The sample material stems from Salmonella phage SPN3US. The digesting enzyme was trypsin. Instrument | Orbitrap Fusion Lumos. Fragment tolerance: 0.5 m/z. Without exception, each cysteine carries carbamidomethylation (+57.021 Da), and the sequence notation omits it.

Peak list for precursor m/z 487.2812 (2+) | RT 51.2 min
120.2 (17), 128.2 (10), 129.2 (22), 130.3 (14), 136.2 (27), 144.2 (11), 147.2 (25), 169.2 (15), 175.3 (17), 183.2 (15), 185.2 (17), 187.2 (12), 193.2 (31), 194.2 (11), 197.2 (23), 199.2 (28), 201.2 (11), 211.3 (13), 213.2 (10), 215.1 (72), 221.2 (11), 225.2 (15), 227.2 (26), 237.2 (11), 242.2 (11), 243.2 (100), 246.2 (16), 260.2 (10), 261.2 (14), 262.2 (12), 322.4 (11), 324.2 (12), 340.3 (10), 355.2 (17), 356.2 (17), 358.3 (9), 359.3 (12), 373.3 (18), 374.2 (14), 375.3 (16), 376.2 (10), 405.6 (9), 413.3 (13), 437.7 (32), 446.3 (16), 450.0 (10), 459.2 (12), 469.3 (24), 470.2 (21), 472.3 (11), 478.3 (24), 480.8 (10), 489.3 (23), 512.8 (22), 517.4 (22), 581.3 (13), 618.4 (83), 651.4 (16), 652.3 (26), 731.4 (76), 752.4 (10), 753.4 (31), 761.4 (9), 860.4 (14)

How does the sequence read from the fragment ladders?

The precursor m/z of 487.2812 at charge 2+ translates to a neutral mass of 972.548 Da.

Here is the y series, read from the C-terminus and starting from water plus a proton (19.018):
y1 147.2: +128.2 = K/Q
y2 246.2: +99.0 = V
y3 359.3: +113.1 = L/I
y4 446.3: +87.0 = S
y5 517.4: +71.1 = A
y6 618.4: +101.0 = T
y7 731.4: +113.0 = L/I
y8 860.4: +129.0 = E
Subtract the last y ion from the whole peptide (MH+): 113.2 = possibly L/I

b series, N-terminal residue first, counted from a proton (1.007):
b2 243.2: +242.2 = perhaps E + L/I, or K/Q + N (order unknown)
b3 356.2: +113.0 = L/I

From these steps alone: [113.2]ELTASLV(K/Q). L is written for L/I.

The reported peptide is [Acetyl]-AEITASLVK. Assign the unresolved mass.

113.2: [Acetyl]-A, 113.048 by calculation
Peptide mass: 972.549 Da (calculated).

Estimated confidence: 99%
Annotation: {"b2": 243.2, "y6": 618.4, "y7": 731.4, "a2": 215.1, "y1": 147.2, "parent-H2O²⁺": 478.3, "y5": 517.4, "b3": 356.2, "y2": 246.2, "y4": 446.3, "b2-H2O": 225.2, "y8": 860.4, "y3": 359.3}